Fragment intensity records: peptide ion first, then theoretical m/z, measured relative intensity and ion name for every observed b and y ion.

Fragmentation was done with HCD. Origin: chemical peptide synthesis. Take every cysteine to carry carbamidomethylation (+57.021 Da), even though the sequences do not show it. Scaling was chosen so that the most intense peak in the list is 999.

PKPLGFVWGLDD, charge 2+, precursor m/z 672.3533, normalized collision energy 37
(134.045,302) = y1
(226.155,656) = b2
(249.072,999) = y2
(323.208,13) = b3
(362.156,80) = y3
(419.177,50) = y4
(436.292,41) = b4
(463.268,15) = b8 2+
(491.779,31) = b9 2+
(493.313,72) = b5
(605.257,118) = y5
(605.835,14) = b11 2+
(640.382,171) = b6
(704.325,15) = y6
(739.450,298) = b7
(925.529,79) = b8
(982.551,382) = b9
(1095.635,52) = b10
(1118.552,18) = y10

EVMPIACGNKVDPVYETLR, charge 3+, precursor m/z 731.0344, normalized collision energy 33
(175.119,303) = y1
(229.118,437) = b2
(288.203,204) = y2
(389.251,98) = y3
(518.293,90) = y4
(600.299,241) = b11 2+
(681.357,273) = y5
(695.870,61) = y12 2+
(775.885,155) = y13 2+
(811.404,344) = y14 2+
(867.946,88) = y15 2+
(877.478,999) = y7
(916.472,489) = y16 2+
(981.992,77) = y17 2+
(992.505,331) = y8
(1091.573,181) = y9
(1219.668,58) = y10
(1550.763,43) = y13

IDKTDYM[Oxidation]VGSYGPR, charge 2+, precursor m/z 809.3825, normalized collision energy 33
(175.119,100) = y1
(229.118,140) = b2
(272.172,116) = y2
(329.193,259) = y3
(357.213,192) = b3
(442.197,27) = b7 2+
(458.261,356) = b4
(492.257,152) = y4
(573.288,265) = b5
(579.289,176) = y5
(636.310,999) = y6
(695.327,668) = y12 2+
(735.378,670) = y7
(752.840,376) = y13 2+
(882.414,337) = y8
(1045.477,458) = y9
(1160.504,505) = y10
(1261.552,617) = y11
(1389.647,41) = y12
(1504.674,16) = y13

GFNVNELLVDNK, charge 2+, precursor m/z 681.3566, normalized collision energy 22
(147.113,45) = y1
(205.097,156) = b2
(261.156,201) = y2
(319.140,439) = b3
(376.183,703) = y3
(418.208,294) = b4
(475.251,480) = y4
(522.290,10) = y9 2+
(532.251,50) = b5
(579.312,248) = y10 2+
(588.335,328) = y5
(652.846,19) = y11 2+
(661.294,111) = b6
(701.419,283) = y6
(774.378,110) = b7
(830.462,209) = y7
(887.462,154) = b8
(944.505,999) = y8
(986.531,208) = b9
(1043.573,250) = y9
(1101.557,37) = b10
(1157.616,221) = y10
(1215.600,13) = b11

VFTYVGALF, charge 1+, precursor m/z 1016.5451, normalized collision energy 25
(166.086,7) = y1
(247.144,91) = b2
(279.170,84) = y2
(348.192,290) = b3
(350.207,15) = y3
(407.229,41) = y4
(506.297,286) = y5
(511.255,773) = b4
(610.324,500) = b5
(667.345,224) = b6
(669.361,140) = y6
(738.382,999) = b7
(770.408,70) = y7
(851.466,516) = b8

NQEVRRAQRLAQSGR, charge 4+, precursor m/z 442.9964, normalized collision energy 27
(175.119,235) = y1
(232.140,89) = y2
(243.109,259) = b2
(319.172,527) = y3
(372.151,149) = b3
(380.211,352) = b9 3+
(381.555,221) = y10 3+
(392.215,312) = b6 2+
(427.733,119) = b7 2+
(433.589,125) = y11 3+
(441.585,122) = b11 3+
(447.231,415) = y4
(466.611,999) = y12 3+
(484.271,146) = b12 3+
(493.778,613) = y9 2+
(509.626,519) = y13 3+
(518.268,257) = y5
(532.289,431) = b14 3+
(552.312,277) = y14 3+
(631.352,129) = y6
(661.874,130) = b11 2+

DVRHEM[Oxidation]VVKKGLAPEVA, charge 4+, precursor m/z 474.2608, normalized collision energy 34
(189.123,257) = y2
(254.635,30) = b4 2+
(319.156,184) = b5 2+
(371.204,116) = b3
(392.674,634) = b6 2+
(442.208,301) = b7 2+
(491.742,88) = b8 2+
(493.942,642) = b13 3+
(508.263,191) = b4
(526.292,520) = b14 3+
(560.647,152) = y15 3+
(569.307,999) = b15 3+
(593.670,33) = y16 3+
(602.329,115) = b16 3+
(619.837,50) = b10 2+
(637.305,122) = b5
(648.348,42) = b11 2+
(704.890,58) = b12 2+
(740.409,532) = b13 2+
(784.341,51) = b6
(840.467,40) = y15 2+
(853.456,232) = b15 2+
(883.409,72) = b7
(982.477,128) = b8

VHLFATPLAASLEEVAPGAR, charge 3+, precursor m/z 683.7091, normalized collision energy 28
(175.119,34) = y1
(200.619,23) = y4 2+
(237.135,112) = b2
(303.178,23) = y3
(350.219,79) = b3
(383.716,159) = b7 2+
(400.230,999) = y4
(440.258,167) = b8 2+
(471.267,869) = y5
(475.777,467) = b9 2+
(497.287,61) = b4
(511.295,216) = b10 2+
(554.811,189) = b11 2+
(568.324,94) = b5
(570.336,504) = y6
(611.353,26) = b12 2+
(669.372,270) = b6
(675.874,212) = b13 2+
(690.878,45) = y14 2+
(699.378,550) = y7
(740.396,177) = b14 2+
(741.402,81) = y15 2+
(789.930,30) = b15 2+
(828.421,744) = y8
(879.509,186) = b8
(941.505,169) = y9
(950.546,161) = b9
(1021.583,136) = b10
(1028.537,141) = y10
(1099.574,69) = y11
(1108.615,137) = b11
(1170.611,40) = y12
(1221.699,30) = b12
(1350.742,22) = b13

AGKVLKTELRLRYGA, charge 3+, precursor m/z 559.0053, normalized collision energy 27
(129.066,28) = b2
(257.161,143) = b3
(356.229,282) = b4
(424.759,629) = y7 2+
(469.313,64) = b5
(539.804,163) = y9 2+
(597.408,22) = b6
(603.851,353) = y10 2+
(660.393,898) = y11 2+
(709.928,999) = y12 2+
(773.975,52) = y13 2+
(802.486,29) = y14 2+
(827.499,101) = b8

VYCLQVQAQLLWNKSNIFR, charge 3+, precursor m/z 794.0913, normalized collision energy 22
(263.139,292) = b2
(423.170,345) = b3
(532.785,81) = y8 2+
(536.254,87) = b4
(589.327,42) = y9 2+
(645.870,33) = y10 2+
(664.312,95) = b5
(709.899,39) = y11 2+
(745.417,171) = y12 2+
(763.381,137) = b6
(809.447,429) = y13 2+
(858.981,549) = y14 2+
(923.010,667) = y15 2+
(962.476,57) = b8
(979.552,611) = y16 2+
(1059.568,999) = y17 2+
(1141.099,102) = y18 2+

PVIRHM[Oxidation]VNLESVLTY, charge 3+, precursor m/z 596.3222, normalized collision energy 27
(182.081,999) = y1
(197.128,53) = b2
(283.129,645) = y2
(310.213,10) = b3
(375.708,17) = b6 2+
(396.213,28) = y3
(425.242,20) = b7 2+
(466.314,12) = b4
(482.263,66) = b8 2+
(538.805,76) = b9 2+
(603.327,258) = b10 2+
(646.843,543) = b11 2+
(696.377,447) = b12 2+
(750.408,22) = b6
(752.919,314) = b13 2+
(803.443,131) = b14 2+
(849.476,14) = b7
(963.519,38) = b8
(1076.603,9) = b9
(1205.646,7) = b10
(1391.746,10) = b12